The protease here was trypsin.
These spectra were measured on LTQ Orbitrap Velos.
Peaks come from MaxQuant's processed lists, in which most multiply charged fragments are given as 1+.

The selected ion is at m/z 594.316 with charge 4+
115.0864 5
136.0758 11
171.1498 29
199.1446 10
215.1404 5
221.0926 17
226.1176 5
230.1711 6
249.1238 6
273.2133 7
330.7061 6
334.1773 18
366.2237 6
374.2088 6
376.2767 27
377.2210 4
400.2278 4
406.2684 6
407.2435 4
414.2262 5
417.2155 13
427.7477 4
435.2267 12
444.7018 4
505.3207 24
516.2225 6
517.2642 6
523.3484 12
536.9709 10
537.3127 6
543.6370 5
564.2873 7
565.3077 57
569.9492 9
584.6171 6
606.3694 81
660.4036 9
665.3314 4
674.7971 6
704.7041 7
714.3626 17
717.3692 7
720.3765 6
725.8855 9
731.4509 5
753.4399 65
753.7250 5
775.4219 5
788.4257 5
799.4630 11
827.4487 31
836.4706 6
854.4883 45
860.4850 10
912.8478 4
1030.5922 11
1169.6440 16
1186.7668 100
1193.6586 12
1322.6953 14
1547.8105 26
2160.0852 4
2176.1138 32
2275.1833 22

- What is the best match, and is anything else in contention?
  VVDRPM(ox)LPQEYAVEAHFK(tmt) (90%); or VVDRP(ox)MLPQEYAVEAHFK(tmt) (5%)
Localization is not certain.

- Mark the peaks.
  Imm-Y	136.08
a2	171.15
b2	199.14
cleaved tag	230.17
y3++	330.71
YAV internal	334.18
y4++	366.22
y1	376.28
b7++	414.23
DRPM(ox) internal	516.22
y2	523.35
y3	660.40
b6	714.36
y10-NH3++	717.37
y10++	725.89
b7	827.45
y5	860.49
y7	1030.59
y8	1193.66
y9	1322.70
y11	1547.81
y16	2176.11
y17	2275.18

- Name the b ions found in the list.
  b2, b6 and b7.

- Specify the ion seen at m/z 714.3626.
  It is b6 at m/z 714.3626: the first 6 residues (VVDRPM), charge 1+.

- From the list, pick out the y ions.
  y1, y2, y3, y4, y5, y7, y8, y9, y10, y11, y16 and y17.